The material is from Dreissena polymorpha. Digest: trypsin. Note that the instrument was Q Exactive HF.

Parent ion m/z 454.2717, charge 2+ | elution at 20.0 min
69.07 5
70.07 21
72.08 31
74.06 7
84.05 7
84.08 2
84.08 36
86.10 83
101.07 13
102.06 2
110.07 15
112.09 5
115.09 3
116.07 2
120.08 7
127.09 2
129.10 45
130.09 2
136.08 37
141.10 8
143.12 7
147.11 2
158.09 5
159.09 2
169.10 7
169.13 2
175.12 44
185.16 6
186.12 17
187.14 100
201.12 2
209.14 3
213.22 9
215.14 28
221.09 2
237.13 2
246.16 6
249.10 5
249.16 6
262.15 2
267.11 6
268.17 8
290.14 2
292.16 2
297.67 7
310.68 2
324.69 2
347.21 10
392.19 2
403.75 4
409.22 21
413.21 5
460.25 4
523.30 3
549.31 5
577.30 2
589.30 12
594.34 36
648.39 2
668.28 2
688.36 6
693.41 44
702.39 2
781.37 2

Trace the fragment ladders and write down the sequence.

Precursor neutral mass is 906.529 Da (m/z 454.2717, charge state 2+).

Stepping through the y ions from the C-terminus, beginning from water plus a proton (19.018):
y1 175.12: +156.10 = R
y2 246.16: +71.04 = A
y3 409.22: +163.06 = Y
y4 594.34: +185.12 = K(+57.02)
y5 693.41: +99.07 = V
Remainder from the last y ion to MH+: 214.13 = a gap, perhaps L/I + T

That gives <214.13>VK[+57.0215]YAR; these steps do not settle the rest.

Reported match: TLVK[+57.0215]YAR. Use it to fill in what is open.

TL weighs 214.132, for the gap of 214.13.
Peptide mass: 906.529 Da (calculated).

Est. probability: 90%
Peaks accounted for:
72.08 imm. V
74.06 a1
86.10 imm. L/I
112.09 imm. R-NH3
136.08 imm. Y
158.09 y1-NH3
175.12 y1
187.14 a2
215.14 b2
246.16 y2
297.67 y4++
347.21 y5++
392.19 y3-NH3
403.75 y6++
409.22 y3
577.30 y4-NH3
594.34 y4
693.41 y5